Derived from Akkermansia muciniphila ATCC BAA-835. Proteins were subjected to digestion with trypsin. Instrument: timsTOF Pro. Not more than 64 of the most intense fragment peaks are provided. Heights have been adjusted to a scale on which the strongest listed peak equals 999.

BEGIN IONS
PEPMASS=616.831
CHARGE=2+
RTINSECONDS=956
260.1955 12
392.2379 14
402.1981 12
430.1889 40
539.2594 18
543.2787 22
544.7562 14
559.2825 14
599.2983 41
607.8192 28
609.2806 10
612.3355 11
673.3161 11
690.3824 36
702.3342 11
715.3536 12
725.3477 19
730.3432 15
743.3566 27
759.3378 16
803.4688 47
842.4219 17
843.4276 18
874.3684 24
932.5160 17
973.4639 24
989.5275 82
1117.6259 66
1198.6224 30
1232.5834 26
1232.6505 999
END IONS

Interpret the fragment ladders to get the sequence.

A precursor at m/z 616.831 with charge 2+ means a neutral mass of 1231.647 Da.

y series, read from the C-terminus, beginning at water plus a proton (19.018):
y2 260.1955: +241.1777 = a gap that may be K + L/I (this step gives no order)
y 690.3824: +430.1869 = a gap of unknown composition
y 803.4688: +113.0864 = L/I
y 932.5160: +129.0472 = E
y 989.5275: +57.0115 = G
y 1117.6259: +128.0984 = K
Beyond the last y ion, up to the whole peptide (MH+): 115.03 = D

b series, N-terminal residue first, counted from a proton (1.007):
b 430.1889: +429.1816 = a gap of unknown composition
b 543.2787: +113.0898 = L/I
b 743.3566: +200.0779 = a gap that may be A + E (this step gives no order)
b 842.4219: +99.0653 = V
b 973.4639: +131.0420 = M
Last b ion to MH+ minus water: 241.18 = a gap that may be K + L/I (this step gives no order)

Sequence with mass gaps: DKGEL[200.0779 Da]VM[241.1777 Da]. Leu and Ile weigh the same, so both are written L.

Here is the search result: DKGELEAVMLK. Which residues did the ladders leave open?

EA weighs 200.080, for the gap of 200.0779.
LK weighs 241.179, for the gap of 241.1777.
Peptide mass: 1231.648 Da (calculated).

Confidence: confident
Fragment matches: y2 (260.1955), a4 (402.1981), b4 (430.1889), b5 (543.2787), p-H2O++ (607.8192), y6 (690.3824), b7-H2O (725.3477), b7 (743.3566), y7 (803.4688), b8 (842.4219), b8 isotope (843.4276), y8 (932.5160), b9 (973.4639), y9 (989.5275), y10 (1117.6259), p (1232.6505)